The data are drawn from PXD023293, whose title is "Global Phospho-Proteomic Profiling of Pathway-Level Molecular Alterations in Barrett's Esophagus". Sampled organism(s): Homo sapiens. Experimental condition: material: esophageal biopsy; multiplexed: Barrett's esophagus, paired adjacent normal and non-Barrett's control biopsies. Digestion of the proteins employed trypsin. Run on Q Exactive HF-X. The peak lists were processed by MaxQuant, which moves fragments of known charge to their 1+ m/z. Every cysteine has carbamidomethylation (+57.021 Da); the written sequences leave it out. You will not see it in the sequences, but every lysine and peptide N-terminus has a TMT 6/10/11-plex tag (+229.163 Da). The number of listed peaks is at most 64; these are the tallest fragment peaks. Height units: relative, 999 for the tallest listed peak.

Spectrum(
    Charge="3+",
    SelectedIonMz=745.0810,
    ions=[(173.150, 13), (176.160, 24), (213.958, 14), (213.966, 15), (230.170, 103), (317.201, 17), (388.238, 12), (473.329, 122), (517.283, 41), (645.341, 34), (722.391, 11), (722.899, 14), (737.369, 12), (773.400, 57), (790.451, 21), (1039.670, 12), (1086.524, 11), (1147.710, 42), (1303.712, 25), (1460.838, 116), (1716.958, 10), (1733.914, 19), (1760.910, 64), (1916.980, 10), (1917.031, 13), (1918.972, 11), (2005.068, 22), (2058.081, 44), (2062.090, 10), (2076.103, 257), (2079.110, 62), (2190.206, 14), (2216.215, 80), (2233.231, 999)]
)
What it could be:
1. SAEQQPSEKSTEPK (firm)
Mods: only the fixed ones
Molecular formula: C87[13C]12H164N21[15N]3O33
Precursor mass error: +0.2 ppm
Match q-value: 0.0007
Matched peaks: 230.170 (intact tag), 317.201 (b1), 388.238 (b2), 473.329 (y2), 517.283 (b3), 645.341 (b4), 722.391 (b9++), 722.899 (b9++ M+1), 773.400 (b5), 790.451 (y5), 1086.524 (b8), 1147.710 (y6), 1460.838 (y9), 1716.958 (y11), 1760.910 (b12), 1917.031 (y13), 2233.231 (prec)